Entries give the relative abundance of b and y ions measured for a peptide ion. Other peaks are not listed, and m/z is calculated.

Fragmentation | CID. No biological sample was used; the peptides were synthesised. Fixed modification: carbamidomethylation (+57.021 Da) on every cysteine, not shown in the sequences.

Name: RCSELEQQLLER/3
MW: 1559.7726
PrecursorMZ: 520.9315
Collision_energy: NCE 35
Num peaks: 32
175.1190 9 y1
209.1264 1 y3++
265.6685 1 y4++
267.1105 1 b4++
304.1616 25 y2
317.1390 1 b2
323.6525 5 b5++
329.6978 5 y5++
388.1738 29 b6++
393.7271 16 y6++
404.1711 1 b3
417.2456 52 y3
452.2031 34 b7++
458.2484 6 y7++
514.7904 12 y8++
516.2324 1 b8++
530.3297 31 y4
533.2137 11 b4
572.7744 100 b9++
579.3117 1 y9++
622.8277 1 y10++
629.3165 47 b10++
646.2977 18 b5
658.3882 23 y5
693.8377 30 b11++
702.8430 1 y11++
775.3403 17 b6
786.4468 13 y6
903.3989 4 b7
915.4894 2 y7
1031.4575 1 b8
1144.5415 1 b9

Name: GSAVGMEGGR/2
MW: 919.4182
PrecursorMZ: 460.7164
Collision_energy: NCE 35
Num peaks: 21
145.0608 1 b2
175.1190 3 y1
216.0979 10 b3
232.1404 2 y2
275.1261 1 y5++
289.1619 13 y3
303.6368 1 y6++
315.1663 37 b4
353.1711 8 y7++
372.1878 9 b5
388.6896 20 y8++
418.2045 17 y4
432.2056 3 y9++
503.2282 9 b6
549.2449 17 y5
606.2664 100 y6
632.2708 7 b7
689.2923 2 b8
705.3348 17 y7
746.3138 1 b9
776.3719 4 y8

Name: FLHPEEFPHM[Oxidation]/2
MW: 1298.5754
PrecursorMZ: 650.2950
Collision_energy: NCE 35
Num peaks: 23
261.1598 1 b2
303.1122 6 y2
398.2187 66 b3
400.1649 13 y3
403.1629 1 y6++
450.7162 1 b7++
451.6893 7 y7++
495.2714 1 b4
499.2425 1 b8++
520.2188 82 y8++
547.2333 13 y4
567.7720 28 b9++
576.7607 15 y9++
624.3140 3 b5
676.2759 3 y5
753.3566 7 b6
805.3185 4 y6
900.4250 12 b7
902.3713 100 y7
997.4778 3 b8
1039.4302 3 y8
1134.5367 14 b9
1152.5143 1 y9

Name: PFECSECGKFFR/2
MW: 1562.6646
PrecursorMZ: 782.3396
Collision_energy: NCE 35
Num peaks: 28
245.1284 16 b2
322.1874 27 y2
374.1711 31 b3
469.2558 60 y3
472.2263 1 y7++
515.7424 5 y8++
534.2017 22 b4
548.2153 3 b9++
595.7577 33 y9++
597.3508 9 y4
621.2337 11 b5
621.7495 11 b10++
654.3722 68 y5
660.2790 97 y10++
695.2838 5 b11++
733.8132 88 y11++
750.2763 100 b6
814.4028 89 y6
910.3069 10 b7
943.4454 41 y7
967.3284 1 b8
1030.4774 73 y8
1095.4233 48 b9
1190.5082 68 y9
1242.4918 14 b10
1319.5507 74 y10
1389.5602 23 b11
1466.6191 8 y11